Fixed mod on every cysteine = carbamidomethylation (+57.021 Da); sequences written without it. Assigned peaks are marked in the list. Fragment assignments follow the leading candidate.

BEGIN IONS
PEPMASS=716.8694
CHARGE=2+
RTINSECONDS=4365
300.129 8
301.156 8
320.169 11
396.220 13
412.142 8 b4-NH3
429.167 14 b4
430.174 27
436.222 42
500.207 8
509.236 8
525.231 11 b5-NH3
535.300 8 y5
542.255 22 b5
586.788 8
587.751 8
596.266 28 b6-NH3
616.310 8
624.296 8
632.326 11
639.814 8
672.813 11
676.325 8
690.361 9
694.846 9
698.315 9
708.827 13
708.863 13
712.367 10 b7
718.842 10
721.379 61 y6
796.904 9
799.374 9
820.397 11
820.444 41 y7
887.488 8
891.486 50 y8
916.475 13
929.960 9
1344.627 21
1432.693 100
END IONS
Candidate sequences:
1. ADQNIAVWVGGFR | high
Mods: none
Calculated monoisotopic mass: 1431.7259 Da
Error: -1.2 ppm
Explained intensity: 37%
Bonds covered: 5 of 12
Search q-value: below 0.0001
Taxon: Flavobacterium johnsoniae
Measured neutral mass: 1431.724 Da

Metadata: Organism(s): Flavobacterium johnsoniae. The sample: medium: CYE medium. Enzymatic digestion was performed using trypsin. For these measurements the instrument was timsTOF Pro.